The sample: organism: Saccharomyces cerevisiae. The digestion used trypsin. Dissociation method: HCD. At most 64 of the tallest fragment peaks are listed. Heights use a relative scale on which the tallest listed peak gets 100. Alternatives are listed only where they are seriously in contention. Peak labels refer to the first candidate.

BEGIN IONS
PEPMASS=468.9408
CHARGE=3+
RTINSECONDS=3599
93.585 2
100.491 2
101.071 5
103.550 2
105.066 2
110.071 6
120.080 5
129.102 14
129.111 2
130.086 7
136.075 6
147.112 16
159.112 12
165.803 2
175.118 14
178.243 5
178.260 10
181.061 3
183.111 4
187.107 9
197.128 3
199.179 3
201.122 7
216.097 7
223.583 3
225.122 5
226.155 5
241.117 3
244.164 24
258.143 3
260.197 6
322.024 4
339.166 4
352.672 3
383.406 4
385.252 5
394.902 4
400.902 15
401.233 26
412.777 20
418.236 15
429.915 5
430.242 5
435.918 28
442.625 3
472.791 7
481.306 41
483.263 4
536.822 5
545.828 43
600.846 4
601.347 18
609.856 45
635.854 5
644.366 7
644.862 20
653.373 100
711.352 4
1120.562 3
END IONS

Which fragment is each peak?
175.118 -> y(1) +R, 385.252 -> y(3) +PI, 412.777 -> y(7)²⁺, 481.306 -> y(8)²⁺ +H, 545.828 -> y(9)²⁺ +E, 609.856 -> y(10)²⁺ +Q, 653.373 -> y(11)²⁺ +S, 435.918 -> y(11)³⁺, 187.107 -> b(2) +VS, 472.791 -> y(8)-NH3²⁺, 536.822 -> y(9)-H2O²⁺, 600.846 -> y(10)-H2O²⁺, 601.347 -> y(10)-NH3²⁺, 644.366 -> y(11)-H2O²⁺, 644.862 -> y(11)-NH3²⁺, 159.112 -> a(2), 216.097 -> int SQ, 101.071 -> Imm-Q, 110.071 -> Imm-H

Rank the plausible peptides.
  VSQEHGILRPIR (99%)